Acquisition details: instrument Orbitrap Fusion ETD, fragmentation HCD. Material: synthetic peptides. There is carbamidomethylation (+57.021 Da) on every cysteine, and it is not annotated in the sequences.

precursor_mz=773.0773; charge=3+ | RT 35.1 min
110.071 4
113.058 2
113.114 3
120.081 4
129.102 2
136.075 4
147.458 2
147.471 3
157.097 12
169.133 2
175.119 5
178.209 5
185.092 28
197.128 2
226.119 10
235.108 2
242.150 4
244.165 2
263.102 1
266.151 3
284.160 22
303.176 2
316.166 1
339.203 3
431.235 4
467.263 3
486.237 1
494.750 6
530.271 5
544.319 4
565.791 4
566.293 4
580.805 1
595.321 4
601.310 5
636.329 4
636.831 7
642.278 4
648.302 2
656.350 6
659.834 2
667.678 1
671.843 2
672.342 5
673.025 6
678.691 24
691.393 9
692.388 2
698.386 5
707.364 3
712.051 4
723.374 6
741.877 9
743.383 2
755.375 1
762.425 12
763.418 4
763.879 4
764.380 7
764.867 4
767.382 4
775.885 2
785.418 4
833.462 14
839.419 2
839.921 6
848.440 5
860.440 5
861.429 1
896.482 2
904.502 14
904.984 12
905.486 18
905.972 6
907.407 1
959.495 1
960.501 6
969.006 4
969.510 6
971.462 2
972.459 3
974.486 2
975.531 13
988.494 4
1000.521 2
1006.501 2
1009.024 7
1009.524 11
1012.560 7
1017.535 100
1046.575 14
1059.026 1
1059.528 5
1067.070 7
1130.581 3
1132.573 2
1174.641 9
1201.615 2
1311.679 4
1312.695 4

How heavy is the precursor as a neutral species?
2316.210 Da, which is the difference m/z − 1.00728 multiplied by 3.

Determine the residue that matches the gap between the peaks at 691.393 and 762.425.
Gap of 71.032 observed, consistent with residue mass 71.037 for alanine (A).

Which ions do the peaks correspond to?
110.071 -> imm. H; 120.081 -> imm. F; 157.097 -> internal SP-CO; 169.133 -> a2+; 175.119 -> y1+; 185.092 -> internal SP; 197.128 -> b2+; 226.119 -> internal PQ; 242.150 -> internal QL; 266.151 -> b3-H2O+; 284.160 -> b3+; 303.176 -> y2+; 339.203 -> internal PQL; 431.235 -> y3+; 467.263 -> internal PQLQ; 544.319 -> y4+; 595.321 -> internal PQLQQ; 636.329 -> b11++; 656.350 -> y12++; 671.843 -> b12++; 678.691 -> y18+++; 691.393 -> y5+; 692.388 -> y5+ isotope; 707.364 -> b13++; 723.374 -> internal PQLQQQ; 762.425 -> y6+; 763.418 -> y6+ isotope; 775.885 -> y14-NH3++; 833.462 -> y7+; 839.921 -> y15-NH3++; 848.440 -> y15++; 904.502 -> y8+; 904.984 -> y16++; 905.486 -> y16++ isotope; 960.501 -> y17-NH3++; 969.006 -> y17++; 969.510 -> y17++ isotope; 975.531 -> y9+; 1009.024 -> y18-NH3++; 1009.524 -> y18-NH3++ isotope; 1017.535 -> y18++; 1046.575 -> y10+; 1174.641 -> y11+; 1311.679 -> y12+; 1312.695 -> y12+ isotope

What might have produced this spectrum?
PVSPQLQQQHQAAAAAFLQQR
Reliability: very strong, 99%